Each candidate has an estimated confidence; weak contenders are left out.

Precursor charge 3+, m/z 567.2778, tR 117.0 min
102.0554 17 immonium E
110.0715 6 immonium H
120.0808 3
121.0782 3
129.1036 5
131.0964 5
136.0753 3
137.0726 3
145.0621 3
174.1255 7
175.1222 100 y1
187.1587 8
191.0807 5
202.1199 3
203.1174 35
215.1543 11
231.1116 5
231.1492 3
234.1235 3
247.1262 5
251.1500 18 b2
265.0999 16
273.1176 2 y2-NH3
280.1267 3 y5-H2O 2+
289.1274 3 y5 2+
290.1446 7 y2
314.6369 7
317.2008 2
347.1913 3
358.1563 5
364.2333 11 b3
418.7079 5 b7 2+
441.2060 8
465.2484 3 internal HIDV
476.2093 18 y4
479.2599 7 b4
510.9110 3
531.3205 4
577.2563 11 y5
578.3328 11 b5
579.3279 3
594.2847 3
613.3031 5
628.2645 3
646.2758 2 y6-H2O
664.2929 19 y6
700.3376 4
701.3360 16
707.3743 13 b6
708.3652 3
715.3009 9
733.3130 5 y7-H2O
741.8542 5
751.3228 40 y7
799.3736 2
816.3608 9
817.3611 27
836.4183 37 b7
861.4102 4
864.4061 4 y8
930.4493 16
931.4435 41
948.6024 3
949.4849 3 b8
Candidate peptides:
1. LHIDVEEISSTGEDR, 0.99
Chemical formula: C70H114N20O29; Monoisotopic mass: 1698.8061 Da; Error: +3.2 ppm; Source protein: Uncharacterized protein (LOC112296090, A0A2K1IYQ9); Organism: Physcomitrium patens; Order taken from the database: L1-H2, G12-E13

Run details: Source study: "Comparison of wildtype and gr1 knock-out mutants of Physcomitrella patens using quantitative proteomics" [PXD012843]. Material from Physcomitrium patens was analysed. Experimental condition: material: protonema; treatment: high light; time: 1 h; mixed genotypes: wild type background (plastid roGFP2 sensor line) and gr1 knockout. Cleaved with trypsin. Run on Q Exactive, fragmented with HCD.